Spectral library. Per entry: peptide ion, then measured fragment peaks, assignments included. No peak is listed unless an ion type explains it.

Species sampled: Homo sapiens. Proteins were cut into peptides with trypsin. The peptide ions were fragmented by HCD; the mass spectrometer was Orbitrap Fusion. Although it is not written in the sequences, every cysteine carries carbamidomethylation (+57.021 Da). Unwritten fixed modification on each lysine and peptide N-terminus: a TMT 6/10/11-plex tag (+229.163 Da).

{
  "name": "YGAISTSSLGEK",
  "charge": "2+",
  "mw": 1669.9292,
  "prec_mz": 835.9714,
  "productMz": [136.08, 230.17, 365.24, 376.27, 393.23, 450.25, 493.30, 505.32, 521.29, 562.34, 606.38, 634.38, 675.42, 703.40, 721.41, 762.45, 804.45, 822.46, 826.96, 849.49, 891.47, 909.48, 950.53, 968.52, 978.50, 996.52, 1019.55, 1037.56, 1081.61, 1091.59, 1109.60, 1150.64, 1166.61, 1221.69, 1278.71, 1295.65],
  "y": [368, 9999, 1170, 3544, 1454, 1401, 1096, 724, 3367, 2175, 738, 1904, 845, 239, 1087, 975, 300, 555, 578, 1119, 190, 669, 930, 225, 460, 886, 308, 2023, 249, 244, 623, 747, 642, 343, 1152, 845],
  "label": ["immonium Y", "whole tag", "a1", "y1", "b1", "b2", "a3", "y2", "b3", "y3", "a4", "b4", "y4", "b5-H2O", "b5", "y5", "b6-H2O", "b6", "precursor-H2O++", "y6", "b7-H2O", "b7", "y7", "a8", "b8-H2O", "b8", "y8-H2O", "y8", "a9", "b9-H2O", "b9", "y9", "b10", "y10", "y11", "b11"]
}
P(correct): 0.99

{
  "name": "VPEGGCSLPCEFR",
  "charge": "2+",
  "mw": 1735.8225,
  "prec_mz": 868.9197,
  "productMz": [120.08, 133.04, 158.09, 175.12, 199.11, 227.10, 230.17, 258.09, 284.12, 301.24, 305.16, 322.19, 329.24, 341.14, 387.13, 451.23, 501.17, 555.33, 611.26, 669.38, 691.28, 708.31, 804.38, 821.40, 829.40, 888.45, 908.43, 916.43, 1001.52, 1029.52, 1068.45, 1125.49, 1182.50, 1293.54, 1311.53, 1390.58, 1391.55, 1408.60, 1415.64, 1562.69],
  "y": [279, 129, 410, 1363, 329, 249, 9999, 475, 249, 4343, 165, 1379, 3242, 142, 515, 161, 230, 256, 126, 129, 901, 1131, 127, 407, 159, 172, 313, 470, 338, 354, 133, 187, 1185, 172, 494, 265, 407, 5517, 145, 322],
  "label": ["immonium F", "immonium C(cam)", "y1-NH3", "y1", "int PE-CO", "int PE", "whole tag", "int PC", "int PEG", "a1", "y2-NH3", "y2", "b1", "int PEGG", "int PCE", "y3", "int PEGGC", "b3", "y4", "b5", "y5-NH3", "y5", "y6-NH3", "y6", "b6", "a7", "y7", "b7", "a8", "b8", "y8", "y9", "y10", "y11-H2O", "y11", "y12-H2O", "y12-NH3", "y12", "b11", "b12"]
}
P(correct): 0.99